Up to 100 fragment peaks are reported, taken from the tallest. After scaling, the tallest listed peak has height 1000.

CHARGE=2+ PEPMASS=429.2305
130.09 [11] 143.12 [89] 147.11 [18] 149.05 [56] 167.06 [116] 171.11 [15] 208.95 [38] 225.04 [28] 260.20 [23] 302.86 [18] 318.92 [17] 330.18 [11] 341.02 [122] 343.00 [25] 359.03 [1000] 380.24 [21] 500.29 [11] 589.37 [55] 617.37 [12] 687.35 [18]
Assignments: 147.11 = y(1) | 260.20 = y(2) | 687.35 = y(5) | 171.11 = b(2) | 130.09 = y(1)-NH3 | 589.37 = y(5)-H3PO4 | 500.29 = b(5)-H3PO4 | 143.12 = a(2) | 380.24 = precursor-H3PO4²⁺
Possible sequences: {"GIS(ph)FIIK": "65%", "GLS(ph)FLLK": "35%"}
I/L variants: identical fragment masses.
Observed mass: 856.446 Da

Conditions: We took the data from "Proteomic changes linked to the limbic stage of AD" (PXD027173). The sample derives from Homo sapiens. Experimental condition: material: brain tissue, entorhinal cortex; clinical group: Alzheimer's disease (Braak stage III-IV); extract: Fe(III)-IMAC phosphopeptide enrichment. Digestion protease: trypsin. Fragmentation: HCD; instrument: Q Exactive HF.